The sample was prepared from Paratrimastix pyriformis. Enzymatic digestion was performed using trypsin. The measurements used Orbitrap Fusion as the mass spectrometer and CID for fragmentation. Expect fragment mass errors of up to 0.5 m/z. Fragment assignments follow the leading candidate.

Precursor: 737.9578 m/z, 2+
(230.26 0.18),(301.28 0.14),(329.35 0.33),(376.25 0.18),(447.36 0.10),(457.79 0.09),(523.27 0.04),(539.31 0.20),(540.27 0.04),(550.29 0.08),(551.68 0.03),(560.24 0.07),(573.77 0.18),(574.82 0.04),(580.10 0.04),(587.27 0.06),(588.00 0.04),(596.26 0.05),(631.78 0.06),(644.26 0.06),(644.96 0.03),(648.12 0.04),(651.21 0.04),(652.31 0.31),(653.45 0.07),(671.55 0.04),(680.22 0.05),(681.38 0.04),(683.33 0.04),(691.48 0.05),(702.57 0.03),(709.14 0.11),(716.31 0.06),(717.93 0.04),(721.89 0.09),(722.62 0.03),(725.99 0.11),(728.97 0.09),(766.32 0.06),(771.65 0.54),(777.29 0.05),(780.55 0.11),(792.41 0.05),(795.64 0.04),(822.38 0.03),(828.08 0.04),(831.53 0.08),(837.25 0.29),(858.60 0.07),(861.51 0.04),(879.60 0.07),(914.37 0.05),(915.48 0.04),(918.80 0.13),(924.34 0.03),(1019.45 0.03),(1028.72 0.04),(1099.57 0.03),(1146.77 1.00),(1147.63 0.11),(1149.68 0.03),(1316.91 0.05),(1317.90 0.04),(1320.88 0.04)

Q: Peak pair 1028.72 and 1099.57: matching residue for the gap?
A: A gap of 70.85 fits alanine (A), residue mass 71.04.

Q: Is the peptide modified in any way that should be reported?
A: Yes. Present: a TMT 6/10/11-plex tag on the N-terminus and a TMT 6/10/11-plex tag on K10.

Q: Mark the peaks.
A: 1146.77 [y9+]; 329.35 [b1+]; 376.25 [y1+]; 573.77 [y9++]; 301.28 [a1+]; 1147.63 [y9+ isotope]; 447.36 [y2+]; 728.97 [precursor-H2O++]; 879.60 [y6+]; 691.48 [y4+]; 861.51 [y6-H2O+]; 1028.72 [b8+]; 1099.57 [b9+]

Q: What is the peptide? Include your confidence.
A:
#1 [+229.1629]-VPGLSTMLAK[+229.1629] | high, 99%

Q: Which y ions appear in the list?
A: y1, y2, y4, y6 and y9.

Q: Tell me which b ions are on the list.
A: b1, b8 and b9.